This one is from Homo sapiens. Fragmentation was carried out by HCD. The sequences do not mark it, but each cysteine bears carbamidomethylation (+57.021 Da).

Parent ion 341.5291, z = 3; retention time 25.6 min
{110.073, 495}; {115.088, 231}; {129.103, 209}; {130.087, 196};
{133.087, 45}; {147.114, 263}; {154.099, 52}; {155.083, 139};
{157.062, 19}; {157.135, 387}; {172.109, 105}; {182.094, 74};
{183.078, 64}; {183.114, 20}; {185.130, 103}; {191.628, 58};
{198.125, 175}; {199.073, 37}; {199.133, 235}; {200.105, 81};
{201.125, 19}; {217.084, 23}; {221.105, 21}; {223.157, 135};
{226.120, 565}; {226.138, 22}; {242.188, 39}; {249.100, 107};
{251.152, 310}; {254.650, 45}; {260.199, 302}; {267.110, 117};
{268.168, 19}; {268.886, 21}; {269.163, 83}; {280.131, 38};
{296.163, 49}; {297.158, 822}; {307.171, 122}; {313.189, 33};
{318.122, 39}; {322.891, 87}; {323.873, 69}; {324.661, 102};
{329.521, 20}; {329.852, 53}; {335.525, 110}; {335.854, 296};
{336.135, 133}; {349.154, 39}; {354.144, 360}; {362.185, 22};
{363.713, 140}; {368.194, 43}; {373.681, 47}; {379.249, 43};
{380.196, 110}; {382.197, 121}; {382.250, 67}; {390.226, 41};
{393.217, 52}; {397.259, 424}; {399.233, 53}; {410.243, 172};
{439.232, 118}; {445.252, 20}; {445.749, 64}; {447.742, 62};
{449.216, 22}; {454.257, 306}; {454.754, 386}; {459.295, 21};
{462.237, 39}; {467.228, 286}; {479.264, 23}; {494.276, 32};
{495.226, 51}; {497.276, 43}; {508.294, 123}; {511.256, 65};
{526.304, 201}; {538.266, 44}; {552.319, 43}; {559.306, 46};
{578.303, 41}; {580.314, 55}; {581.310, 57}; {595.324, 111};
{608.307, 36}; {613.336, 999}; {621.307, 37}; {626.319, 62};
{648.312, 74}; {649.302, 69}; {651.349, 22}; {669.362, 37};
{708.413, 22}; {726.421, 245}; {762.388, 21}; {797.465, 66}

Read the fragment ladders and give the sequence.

At charge 3+, a precursor m/z of 341.5291 gives a neutral mass of 1021.565 Da.

From the C-terminus, the y series, with water plus one proton (19.018) as its origin:
y1 147.114: +128.096 = K
y2 260.199: +113.085 = L/I
y3 397.259: +137.060 = H
y4 526.304: +129.045 = E
y5 613.336: +87.032 = S
y6 726.421: +113.085 = L/I
y7 797.465: +71.044 = A
Final y -> MH+: 225.11 = a gap that fits P + Q (order open)

Beginning at a proton (1.007), read the b ions from the N-terminus:
b2 226.120: +225.113 = a gap that fits P + Q (order open)
b3 297.158: +71.038 = A
b4 410.243: +113.085 = L/I
b5 497.276: +87.033 = S
b6 626.319: +129.043 = E
From the end of the b ladder to the whole peptide (MH+, less water): 378.24 = a gap that this step does not resolve

Result: [225.113 Da]ALSEHLK, incomplete where a mass is shown. Leu and Ile weigh the same, so both are written L.

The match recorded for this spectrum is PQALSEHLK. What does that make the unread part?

PQ accounts for the 225.113 gap (calc. 225.111).
Peptide mass: 1021.556 Da (calculated).

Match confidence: very high, 99%
What each peak is: immonium H at 110.073; y1-H2O at 129.103; y1-NH3 at 130.087; y1 at 147.114; internal AL-CO at 157.135; internal QA-CO at 172.109; internal LS-H2O at 183.114; internal AL at 185.130; a2 at 198.125; internal SE-H2O at 199.073; y3(2+) at 199.133; internal QA at 200.105; internal LS at 201.125; internal SE at 217.084; internal HL-CO at 223.157; b2 at 226.120; y2-H2O at 242.188; internal EH-H2O at 249.100; internal HL at 251.152; y4-H2O(2+) at 254.650; y2 at 260.199; internal EH at 267.110; a3 at 269.163; b3-NH3 at 280.131; b3 at 297.158; y5(2+) at 307.171; internal QAL at 313.189; precursor-H2O(3+) at 335.525; precursor-NH3(3+) at 335.854; internal SEH-H2O at 336.135; internal SEH at 354.144; internal EHL-H2O at 362.185; y6(2+) at 363.713; b7-NH3(2+) at 373.681; y3-H2O at 379.249; internal EHL at 380.196; b7(2+) at 382.197; a4 at 382.250; y7-H2O(2+) at 390.226; b4-NH3 at 393.217; y3 at 397.259; y7(2+) at 399.233; b4 at 410.243; y8-H2O(2+) at 454.257; y8-NH3(2+) at 454.754; internal LSEH at 467.228; b5-H2O at 479.264; b5 at 497.276; y4-H2O at 508.294; y4 at 526.304; y5-H2O at 595.324; b6-H2O at 608.307; y5 at 613.336; b6 at 626.319; y6-H2O at 708.413; y6 at 726.421; y7 at 797.465